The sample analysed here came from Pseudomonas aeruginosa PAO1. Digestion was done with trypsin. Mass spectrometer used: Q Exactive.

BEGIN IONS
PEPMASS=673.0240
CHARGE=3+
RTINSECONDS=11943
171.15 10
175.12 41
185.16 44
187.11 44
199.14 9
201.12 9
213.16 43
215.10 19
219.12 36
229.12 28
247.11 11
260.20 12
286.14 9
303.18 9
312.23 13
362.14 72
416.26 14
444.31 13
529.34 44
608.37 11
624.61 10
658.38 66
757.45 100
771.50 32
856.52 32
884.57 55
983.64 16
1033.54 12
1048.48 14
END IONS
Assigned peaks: 171.15 -> internal-VV-CO; 175.12 -> y1; 185.16 -> a2; 199.14 -> internal-VV; 201.12 -> internal-DL-CO; 213.16 -> b2; 229.12 -> internal-DL; 303.18 -> y2; 312.23 -> internal-LVV; 416.26 -> y3; 529.34 -> y4; 658.38 -> y5; 757.45 -> y6; 856.52 -> y7
Call: VIGDAGEGFSDLVVEIIQR
Chance of being right: 0.99
Monoisotopic mass: 2016.0528 Da
Bonds covered: 8 of 18
Taxon: Pseudomonas aeruginosa
Measured neutral mass: 2016.050 Da